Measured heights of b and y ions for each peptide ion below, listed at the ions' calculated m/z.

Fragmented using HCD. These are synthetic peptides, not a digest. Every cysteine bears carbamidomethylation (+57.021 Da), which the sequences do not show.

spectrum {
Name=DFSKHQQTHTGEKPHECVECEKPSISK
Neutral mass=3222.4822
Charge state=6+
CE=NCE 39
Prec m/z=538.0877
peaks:
	147.113 : 406 "y1"
	234.145 : 686 "y2"
	263.103 : 124 "b2"
	266.160 : 247 "y5++"
	347.229 : 167 "y3"
	434.261 : 209 "y4"
	474.745 : 104 "y8++"
	531.314 : 999 "y5"
	539.266 : 45 "y9++"
	541.262 : 65 "b14+++"
	555.260 : 167 "b9++"
	567.264 : 45 "y14+++"
	629.963 : 67 "b16+++"
	634.294 : 46 "b11++"
	659.409 : 117 "y6"
	671.984 : 74 "y17+++"
	683.306 : 159 "b17+++"
	705.666 : 57 "y18+++"
	716.329 : 61 "b18+++"
	733.337 : 50 "y12++"
	743.347 : 65 "b6"
	759.343 : 86 "b19+++"
	850.393 : 79 "y14++"
	914.440 : 55 "y15++"
	948.482 : 55 "y8"
	1007.472 : 59 "y17++"
	1077.525 : 62 "y9"
}

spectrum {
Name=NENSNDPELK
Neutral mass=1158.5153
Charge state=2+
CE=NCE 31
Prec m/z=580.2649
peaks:
	147.113 : 348 "y1"
	244.093 : 340 "b2"
	260.197 : 362 "y2"
	358.136 : 38 "b3"
	486.292 : 999 "y4"
	601.319 : 148 "y5"
	715.362 : 207 "y6"
	802.394 : 281 "y7"
	916.437 : 405 "y8"
}

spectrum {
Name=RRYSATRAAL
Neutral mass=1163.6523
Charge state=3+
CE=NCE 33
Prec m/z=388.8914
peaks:
	132.102 : 843 "y1"
	157.108 : 388 "b2++"
	203.139 : 286 "y2"
	282.156 : 110 "b4++"
	317.675 : 117 "b5++"
	368.198 : 246 "b6++"
	430.277 : 228 "y4"
	504.783 : 97 "y9++"
	517.286 : 42 "b9++"
	531.325 : 999 "y5"
	602.362 : 737 "y6"
	634.342 : 48 "b5"
	689.394 : 583 "y7"
	735.390 : 90 "b6"
	852.457 : 303 "y8"
}

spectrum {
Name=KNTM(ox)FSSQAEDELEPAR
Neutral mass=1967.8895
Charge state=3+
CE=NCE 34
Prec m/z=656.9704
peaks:
	175.119 : 519 "y1"
	343.209 : 999 "y3"
	363.168 : 161 "b6++"
	472.251 : 555 "y4"
	491.228 : 135 "b4"
	506.232 : 42 "b9++"
	585.336 : 564 "y5"
	638.297 : 146 "b5"
	714.378 : 311 "y6"
	725.329 : 130 "b6"
	812.361 : 62 "b7"
	829.405 : 681 "y7"
	940.419 : 247 "b8"
	958.448 : 289 "y8"
	1011.456 : 86 "b9"
	1029.485 : 227 "y9"
}

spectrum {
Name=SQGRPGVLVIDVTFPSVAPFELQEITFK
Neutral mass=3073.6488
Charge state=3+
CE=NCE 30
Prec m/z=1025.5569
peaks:
	147.113 : 161 "y1"
	216.098 : 72 "b2"
	395.229 : 122 "y3"
	398.227 : 99 "b8++"
	429.220 : 118 "b4"
	447.761 : 331 "b9++"
	504.303 : 84 "b10++"
	561.817 : 476 "b11++"
	611.351 : 159 "b12++"
	626.335 : 238 "y10++"
	637.356 : 100 "y5"
	661.875 : 339 "b13++"
	682.363 : 86 "b7"
	735.409 : 87 "b14++"
	783.936 : 107 "b15++"
	795.447 : 145 "b8"
	803.430 : 502 "y14++"
	876.964 : 140 "y15++"
	894.516 : 426 "b9"
	1122.627 : 251 "b11"
	1221.695 : 194 "b12"
	1251.662 : 999 "y10"
	1322.699 : 825 "y11"
	1421.767 : 159 "y12"
	1469.811 : 654 "b14"
	1605.852 : 779 "y14"
}

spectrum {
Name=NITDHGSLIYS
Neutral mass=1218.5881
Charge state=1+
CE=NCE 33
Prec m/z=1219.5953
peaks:
	228.134 : 210 "b2"
	329.182 : 56 "b3"
	444.209 : 107 "b4"
	581.268 : 547 "b5"
	638.289 : 628 "b6"
	725.321 : 999 "b7"
	776.394 : 186 "y7"
	838.405 : 849 "b8"
	891.421 : 38 "y8"
	951.489 : 512 "b9"
	992.468 : 47 "y9"
	1114.553 : 163 "b10"
}

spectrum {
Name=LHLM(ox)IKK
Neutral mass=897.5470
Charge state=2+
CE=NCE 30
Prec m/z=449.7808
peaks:
	147.113 : 660 "y1"
	251.150 : 999 "b2"
	275.208 : 65 "y2"
	364.234 : 153 "b3"
	393.239 : 978 "y6++"
	511.270 : 206 "b4"
	535.327 : 111 "y4"
	624.354 : 118 "b5"
	648.411 : 641 "y5"
	752.449 : 111 "b6"
}

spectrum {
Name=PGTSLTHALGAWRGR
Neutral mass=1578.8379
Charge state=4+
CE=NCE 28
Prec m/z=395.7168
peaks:
	130.085 : 11 "y3+++"
	155.081 : 78 "b2"
	175.119 : 31 "y1"
	232.140 : 27 "y2"
	256.129 : 44 "b3"
	323.183 : 21 "y5++"
	341.858 : 356 "y9+++"
	343.161 : 39 "b4"
	347.680 : 94 "b7++"
	351.693 : 125 "y6++"
	375.541 : 147 "y10+++"
	383.198 : 47 "b8++"
	408.235 : 379 "y7++"
	413.235 : 105 "y11+++"
	442.246 : 199 "y12+++"
	443.754 : 999 "y8++"
	456.245 : 52 "b5"
	468.251 : 19 "b10++"
	475.928 : 229 "y13+++"
	494.936 : 590 "y14+++"
	503.769 : 47 "b11++"
	512.283 : 603 "y9++"
	557.293 : 72 "b6"
	562.807 : 623 "y10++"
	574.321 : 15 "y4"
	619.349 : 225 "y11++"
	662.865 : 393 "y12++"
	815.464 : 15 "y7"
}

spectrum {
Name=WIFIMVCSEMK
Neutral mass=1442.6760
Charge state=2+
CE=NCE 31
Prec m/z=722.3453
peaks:
	278.153 : 51 "y2"
	300.171 : 424 "b2"
	447.239 : 161 "b3"
	494.228 : 82 "y4"
	654.259 : 223 "y5"
	753.327 : 250 "y6"
	884.367 : 432 "y7"
	997.452 : 222 "y8"
	1144.520 : 999 "y9"
}

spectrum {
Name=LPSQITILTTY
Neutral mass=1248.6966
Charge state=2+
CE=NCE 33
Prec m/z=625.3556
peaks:
	182.081 : 999 "y1"
	211.144 : 89 "b2"
	283.129 : 711 "y2"
	426.235 : 330 "b4"
	539.319 : 169 "b5"
	640.366 : 293 "b6"
	753.451 : 539 "b7"
	866.535 : 92 "b8"
}

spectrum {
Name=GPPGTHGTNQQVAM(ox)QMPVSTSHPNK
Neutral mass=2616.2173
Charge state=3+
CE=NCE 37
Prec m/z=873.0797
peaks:
	147.113 : 25 "y1"
	155.081 : 291 "b2"
	261.156 : 112 "y2"
	358.208 : 444 "y3"
	410.191 : 78 "b9++"
	410.203 : 78 "b5"
	474.220 : 94 "b10++"
	483.754 : 85 "y9++"
	495.267 : 128 "y4"
	538.249 : 193 "b11++"
	547.262 : 118 "b6"
	582.299 : 170 "y5"
	587.784 : 75 "b12++"
	604.284 : 53 "b7"
	683.347 : 112 "y6"
	696.820 : 80 "b14++"
	705.331 : 76 "b8"
	770.379 : 290 "y7"
	819.374 : 97 "b9"
	869.448 : 89 "y8"
	924.430 : 52 "b18++"
	947.433 : 160 "b10"
	966.500 : 999 "y9"
	1018.470 : 78 "b20++"
	1075.492 : 285 "b11"
	1097.541 : 184 "y10"
	1174.560 : 268 "b12"
	1245.597 : 169 "b13"
}

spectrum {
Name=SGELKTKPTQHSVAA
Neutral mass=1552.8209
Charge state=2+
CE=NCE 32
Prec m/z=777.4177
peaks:
	145.061 : 181 "b2"
	161.092 : 105 "y2"
	274.103 : 999 "b3"
	387.187 : 254 "b4"
	484.251 : 139 "y5"
	515.282 : 108 "b5"
	604.325 : 512 "b11++"
	616.330 : 347 "b6"
	647.841 : 738 "b12++"
	697.375 : 748 "b13++"
	732.894 : 570 "b14++"
	744.425 : 121 "b7"
	810.410 : 307 "y8"
	938.505 : 142 "y9"
	1039.553 : 320 "y10"
	1070.584 : 175 "b10"
	1167.648 : 149 "y11"
}

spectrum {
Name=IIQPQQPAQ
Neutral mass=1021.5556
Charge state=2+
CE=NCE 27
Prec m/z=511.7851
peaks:
	147.076 : 999 "y1"
	218.114 : 148 "y2"
	227.175 : 217 "b2"
	315.166 : 922 "y3"
	355.234 : 324 "b3"
	443.225 : 118 "y4"
	580.345 : 121 "b5"
	668.336 : 419 "y6"
	708.404 : 608 "b6"
	796.395 : 45 "y7"
	805.457 : 23 "b7"
	876.494 : 213 "b8"
}